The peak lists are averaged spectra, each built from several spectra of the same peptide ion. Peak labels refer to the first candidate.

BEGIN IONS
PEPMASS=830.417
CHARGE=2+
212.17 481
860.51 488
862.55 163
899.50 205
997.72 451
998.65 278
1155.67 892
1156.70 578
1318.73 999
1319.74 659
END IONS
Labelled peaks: y7 860.51; y8 997.72; y10 1155.67; y11 1318.73; b8 899.50; b2-NH3 212.17; y8 M+1 998.65; y10 M+1 1156.70; y11 M+1 1319.74
Proposed peptides:
#1 NNIYGTHVLLEAC(+57.02)R (90%)
Modifications: carbamidomethylation on C13 | Chemical formula: C71H114N22O22S

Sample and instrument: The analysed material came from Zea mays. Tandem mass spectra were obtained by HCD. Expect fragment mass errors of up to 0.5 m/z.